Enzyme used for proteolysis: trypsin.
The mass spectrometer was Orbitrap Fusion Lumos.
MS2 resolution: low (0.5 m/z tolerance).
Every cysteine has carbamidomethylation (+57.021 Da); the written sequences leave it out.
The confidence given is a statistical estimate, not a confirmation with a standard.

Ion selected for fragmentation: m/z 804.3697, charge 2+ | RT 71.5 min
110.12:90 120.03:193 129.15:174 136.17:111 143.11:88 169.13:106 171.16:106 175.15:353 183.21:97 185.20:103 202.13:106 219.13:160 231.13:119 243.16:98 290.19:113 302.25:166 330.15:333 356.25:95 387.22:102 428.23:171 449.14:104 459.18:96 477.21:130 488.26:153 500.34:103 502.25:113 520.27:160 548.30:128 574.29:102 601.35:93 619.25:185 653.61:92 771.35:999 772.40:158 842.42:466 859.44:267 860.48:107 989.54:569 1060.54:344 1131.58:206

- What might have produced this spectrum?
  1) DDVFAAFAPGETPDR	confident, 99%

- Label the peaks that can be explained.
  y7: 771.35
y9: 989.54
y8: 842.42
y1: 175.15
y10: 1060.54
b3: 330.15
y11: 1131.58
imm. F: 120.03
b6: 619.25
a3: 302.25
a5: 520.27
y7 M+1: 772.40
y4: 488.26
b4: 477.21
b5: 548.30
b2: 231.13
y2: 290.19
a4: 449.14
y3: 387.22
b4-H2O: 459.18
b6-H2O: 601.35

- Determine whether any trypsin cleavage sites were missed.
  Zero missed sites.

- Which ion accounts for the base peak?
  The signal at m/z 771.35 corresponds to y7, namely the last 7 residues (PGETPDR), charge 1+.

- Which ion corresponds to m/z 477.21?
  m/z 477.21 is labelled b4, which refers to the first 4 residues (DDVF), charge 1+.